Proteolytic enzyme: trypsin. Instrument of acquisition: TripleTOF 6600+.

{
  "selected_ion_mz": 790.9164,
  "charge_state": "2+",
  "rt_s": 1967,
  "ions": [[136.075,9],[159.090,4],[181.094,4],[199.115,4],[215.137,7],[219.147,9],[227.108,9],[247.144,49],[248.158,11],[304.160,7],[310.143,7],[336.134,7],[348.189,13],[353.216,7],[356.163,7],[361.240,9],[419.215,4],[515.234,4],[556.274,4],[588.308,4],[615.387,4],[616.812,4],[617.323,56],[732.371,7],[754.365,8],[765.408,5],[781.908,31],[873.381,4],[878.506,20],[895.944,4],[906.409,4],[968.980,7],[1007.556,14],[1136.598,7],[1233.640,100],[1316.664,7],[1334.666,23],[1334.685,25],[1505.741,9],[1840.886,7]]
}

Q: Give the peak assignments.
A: y2+ +TK = 248.158 | y3+ +L = 361.240 | y7+ = 765.408 | y8+ +I = 878.506 | y9+ +E = 1007.556 | y10+ +E = 1136.598 | y11+ +P = 1233.640 | y11++ = 617.323 | y12+ +T = 1334.685 | b2+ +VF = 247.144 | b3+ +T = 348.189 | y12-H2O+ = 1316.664 | y13-H2O++ = 732.371 | b5-H2O+ = 556.274 | a2+ = 219.147 | precursor-H2O++ = 781.908 | internal LT = 215.137

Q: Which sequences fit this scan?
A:
* VFTPEEISSMVLTK, probability 0.99

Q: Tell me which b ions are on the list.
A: b2 and b3.

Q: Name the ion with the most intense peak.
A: The signal at m/z 1233.640 corresponds to y11+, namely the last 11 residues (PEEISSMVLTK), charge 1+.

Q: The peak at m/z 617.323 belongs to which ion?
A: Identity of m/z 617.323: y11++ - the last 11 residues (PEEISSMVLTK), charge 2+.

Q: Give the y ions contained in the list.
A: y2, y3, y7, y8, y9, y10, y11 and y12.